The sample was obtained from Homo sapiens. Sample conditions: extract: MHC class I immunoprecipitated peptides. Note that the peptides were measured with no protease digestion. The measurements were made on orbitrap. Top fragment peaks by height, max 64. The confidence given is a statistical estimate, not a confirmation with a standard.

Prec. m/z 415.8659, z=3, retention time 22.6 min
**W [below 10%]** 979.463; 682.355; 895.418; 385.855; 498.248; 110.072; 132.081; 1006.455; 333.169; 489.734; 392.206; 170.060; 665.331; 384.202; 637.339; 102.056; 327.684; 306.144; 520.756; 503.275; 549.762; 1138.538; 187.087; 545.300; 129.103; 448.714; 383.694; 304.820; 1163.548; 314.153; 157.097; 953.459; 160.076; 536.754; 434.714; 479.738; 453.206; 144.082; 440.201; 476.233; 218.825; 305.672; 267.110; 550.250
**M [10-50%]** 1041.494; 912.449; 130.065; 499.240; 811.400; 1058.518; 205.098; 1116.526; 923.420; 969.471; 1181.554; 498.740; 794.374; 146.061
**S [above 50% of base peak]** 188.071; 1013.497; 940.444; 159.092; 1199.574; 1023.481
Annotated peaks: 102.056 -> imm E, 110.072 -> imm H, 159.092 -> imm W, 187.087 -> y1-H2O, 205.098 -> y1, 267.110 -> int. HE, 306.144 -> y2, 333.169 -> b5-NH3++, 498.248 -> y7-H2O++, 498.740 -> y7-NH3++, 545.300 -> b4, 665.331 -> b5-NH3, 682.355 -> b5, 794.374 -> b6-NH3, 811.400 -> b6, 912.449 -> a7, 923.420 -> b7-NH3, 940.444 -> b7, 1013.497 -> y7, 1023.481 -> b8-H2O, 1041.494 -> b8
Top candidate: TMRRHEETW
Estimated confidence: 99%
Elemental formula: C52H80N18O16S
Mass error: +3.1 ppm
Intensity explained: 56%
Bond coverage: 6 of 8
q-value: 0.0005
Source protein: Centrosomal protein of 78 kDa (CEP78, Q5JTW2)
Residues: 204-212
Measured neutral mass: 1244.576 Da